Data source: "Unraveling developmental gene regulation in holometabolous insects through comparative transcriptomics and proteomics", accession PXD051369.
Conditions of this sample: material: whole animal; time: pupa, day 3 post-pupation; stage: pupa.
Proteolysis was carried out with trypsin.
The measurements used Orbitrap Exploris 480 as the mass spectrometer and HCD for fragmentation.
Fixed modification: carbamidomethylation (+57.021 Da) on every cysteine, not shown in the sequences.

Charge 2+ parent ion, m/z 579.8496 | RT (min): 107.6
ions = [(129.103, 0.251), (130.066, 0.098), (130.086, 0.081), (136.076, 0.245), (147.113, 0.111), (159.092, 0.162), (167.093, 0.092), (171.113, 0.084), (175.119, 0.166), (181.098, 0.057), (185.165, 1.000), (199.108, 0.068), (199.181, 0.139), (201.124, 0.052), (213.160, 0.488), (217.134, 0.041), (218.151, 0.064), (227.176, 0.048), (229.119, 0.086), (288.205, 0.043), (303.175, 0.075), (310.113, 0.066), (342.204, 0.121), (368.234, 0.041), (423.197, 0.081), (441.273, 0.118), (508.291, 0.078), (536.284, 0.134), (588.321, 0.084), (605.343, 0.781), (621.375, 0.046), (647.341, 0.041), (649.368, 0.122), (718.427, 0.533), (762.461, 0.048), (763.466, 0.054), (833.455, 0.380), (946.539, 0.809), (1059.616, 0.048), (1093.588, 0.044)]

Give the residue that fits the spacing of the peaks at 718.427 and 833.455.
That is a gap of 115.028, so it matches aspartate (D) (residue mass 115.027).

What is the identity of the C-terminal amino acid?
Arginine, R.

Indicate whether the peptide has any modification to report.
No.

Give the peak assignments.
y1 = 175.119; a2 = 185.165; int. IL-CO = 199.181; int. LD-CO = 201.124; b2 = 213.160; int. IL = 227.176; int. LD = 229.119; y5^2 = 303.175; int. ILD = 342.204; b4 = 441.273; y4 = 508.291; y5-NH3 = 588.321; y5 = 605.343; y6 = 718.427; y7 = 833.455; y8 = 946.539; y9 = 1059.616

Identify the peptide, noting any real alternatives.
VILDIPFSVR
Match confidence: 99%

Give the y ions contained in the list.
y1, y4, y5, y6, y7, y8 and y9.